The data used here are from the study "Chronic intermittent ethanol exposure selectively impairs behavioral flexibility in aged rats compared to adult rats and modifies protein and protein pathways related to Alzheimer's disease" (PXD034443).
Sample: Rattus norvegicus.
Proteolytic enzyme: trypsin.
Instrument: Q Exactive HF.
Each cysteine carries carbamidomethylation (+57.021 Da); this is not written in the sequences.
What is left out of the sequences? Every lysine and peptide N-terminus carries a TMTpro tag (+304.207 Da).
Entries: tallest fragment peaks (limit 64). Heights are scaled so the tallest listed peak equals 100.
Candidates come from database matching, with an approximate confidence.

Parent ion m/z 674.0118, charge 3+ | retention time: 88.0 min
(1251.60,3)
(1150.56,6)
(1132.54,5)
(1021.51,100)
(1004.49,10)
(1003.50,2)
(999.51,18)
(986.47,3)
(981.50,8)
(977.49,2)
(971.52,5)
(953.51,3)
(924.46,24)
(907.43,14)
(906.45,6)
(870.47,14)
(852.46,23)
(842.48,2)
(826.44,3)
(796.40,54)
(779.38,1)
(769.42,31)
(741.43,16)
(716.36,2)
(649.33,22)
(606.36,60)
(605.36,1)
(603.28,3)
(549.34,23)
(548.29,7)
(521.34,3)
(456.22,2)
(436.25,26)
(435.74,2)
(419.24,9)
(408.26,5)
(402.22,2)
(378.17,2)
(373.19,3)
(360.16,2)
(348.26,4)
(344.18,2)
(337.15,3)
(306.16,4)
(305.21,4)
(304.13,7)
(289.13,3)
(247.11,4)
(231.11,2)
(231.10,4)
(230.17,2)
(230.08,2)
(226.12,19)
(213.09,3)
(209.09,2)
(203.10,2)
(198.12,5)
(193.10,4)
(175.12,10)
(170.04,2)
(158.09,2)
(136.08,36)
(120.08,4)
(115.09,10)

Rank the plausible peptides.
MLGYTEPQFTELMR
Confidence: 99%
Not ruled out: -

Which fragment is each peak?
ion	m/z
y1	175.12
y2	306.16
y3	419.24
y4	548.29
y5	649.33
y6	796.40
y7	924.46
y8	1021.51
y9	1150.56
y10	1251.60
b1	436.25
b2	549.34
b3	606.36
b4	769.42
b5	870.47
b6	999.51
y1-17	158.09
y2-17	289.13
y3-17	402.22
y6-17	779.38
y7-18	906.45
y7-17	907.43
y8-18	1003.50
y8-17	1004.49
y9-18	1132.54
b5-18	852.46
b6-18	981.50
a1	408.26
a2	521.34
a4	741.43
a5	842.48
a6	971.52
internal PQ-28	198.12
internal TE-28	203.10
internal TE-18	213.09
internal PQ	226.12
internal TE	231.10
internal TEL	344.18
internal FTE-18	360.16
internal PQF	373.19
internal FTE	378.17
internal PQFTE	603.28
internal PQFTEL	716.36
imm. F	120.08
imm. Y	136.08
intact tag	305.21

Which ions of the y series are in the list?
y1, y2, y3, y4, y5, y6, y7, y8, y9 and y10.

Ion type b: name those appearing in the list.
b1, b2, b3, b4, b5 and b6.

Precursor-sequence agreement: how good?
m/z calculated: 674.0116. Resulting error: +0.3 ppm.

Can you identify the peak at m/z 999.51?
Ion b6 is the peak at m/z 999.51: the first 6 residues (MLGYTE), charge 1+.